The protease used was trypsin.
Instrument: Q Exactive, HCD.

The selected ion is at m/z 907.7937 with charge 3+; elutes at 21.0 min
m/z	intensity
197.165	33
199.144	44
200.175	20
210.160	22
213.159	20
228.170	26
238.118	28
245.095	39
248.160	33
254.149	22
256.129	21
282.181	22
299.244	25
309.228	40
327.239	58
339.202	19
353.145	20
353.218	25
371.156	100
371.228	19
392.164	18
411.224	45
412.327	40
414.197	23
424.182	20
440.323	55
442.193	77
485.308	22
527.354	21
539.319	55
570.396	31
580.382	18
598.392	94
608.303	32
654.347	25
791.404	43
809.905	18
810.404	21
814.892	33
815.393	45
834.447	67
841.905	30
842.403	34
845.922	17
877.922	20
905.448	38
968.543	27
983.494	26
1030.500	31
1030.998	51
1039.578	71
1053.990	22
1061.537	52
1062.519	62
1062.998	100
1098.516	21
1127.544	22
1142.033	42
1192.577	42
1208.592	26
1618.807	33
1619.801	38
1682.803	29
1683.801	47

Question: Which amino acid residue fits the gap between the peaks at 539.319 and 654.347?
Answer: A residue mass of 115.027, that of aspartate (D), matches the observed gap of 115.028.

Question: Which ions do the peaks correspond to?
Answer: 248.160 (y2+), 411.224 (y3+), 539.319 (y4+), 654.347 (y5+), 791.404 (y6+), 905.448 (y7+), 1061.537 (y9+), 1192.577 (y10+), 1682.803 (y14+), 841.905 (y14++), 228.170 (b2+), 327.239 (b3+), 440.323 (b4+), 527.354 (b5+), 598.392 (b6+), 968.543 (b10+), 1039.578 (b11+), 1618.807 (y14-CH4SO+), 809.905 (y14-CH4SO++), 1053.990 (y19-NH3++), 210.160 (b2-H2O+), 309.228 (b3-H2O+), 580.382 (b6-H2O+), 200.175 (a2+), 299.244 (a3+), 412.327 (a4+), 570.396 (a6+), 199.144 (internal VV), 213.159 (internal VI), 238.118 (internal SAP-H2O), 245.095 (internal PM[Oxidation]), 256.129 (internal SAP), 371.156 (internal PSAD), 371.228 (internal VISA), 392.164 (internal PM[Oxidation]F), 442.193 (internal PSADA), 810.404 (y14-CH4SO++ 13C), 842.403 (y14++ 13C), 1619.801 (y14-CH4SO+ 13C), 1683.801 (y14+ 13C)

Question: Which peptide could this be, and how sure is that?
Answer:
- KVVISAPSADAPM[Oxidation]FVMGVNHDKYTK [0.85]
- KVVISAPSADAPMFVM[Oxidation]GVNHDKYTK [0.10]

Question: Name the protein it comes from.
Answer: Glyceraldehyde-3-phosphate dehydrogenase (Cthe_0137, A3DBP9, Acetivibrio thermocellus), residues 117 to 141.

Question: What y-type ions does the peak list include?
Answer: y2, y3, y4, y5, y6, y7, y9, y10 and y14.